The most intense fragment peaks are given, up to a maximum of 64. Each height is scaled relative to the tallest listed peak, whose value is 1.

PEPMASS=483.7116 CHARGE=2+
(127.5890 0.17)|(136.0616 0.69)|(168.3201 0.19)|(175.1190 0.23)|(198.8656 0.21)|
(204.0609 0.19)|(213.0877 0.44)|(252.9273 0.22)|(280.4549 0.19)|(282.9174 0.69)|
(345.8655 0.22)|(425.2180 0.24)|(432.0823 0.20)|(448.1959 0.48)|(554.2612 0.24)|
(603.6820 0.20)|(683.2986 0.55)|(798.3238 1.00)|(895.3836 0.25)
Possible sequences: {"APDEEYSR": "99%"}
Modifications: none; Precursor mass error: -0.4 ppm; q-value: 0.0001; Source protein: Glycosyl hydrolase, putative (AFUA_2G00680, Q4WIT8); Position in protein: 318-325; Cleavage: one end was not made by the enzyme
Annotated peaks:
798.3238  y6
683.2986  y5
448.1959  y7²⁺
213.0877  int. PD
895.3836  y7
554.2612  y4
425.2180  y3
175.1190  y1

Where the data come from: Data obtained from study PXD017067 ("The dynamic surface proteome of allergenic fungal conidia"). Sample conditions: strain: CEA10; material: resting conidia. The proteins were cleaved with trypsin. Acquisition instrument: Q Exactive.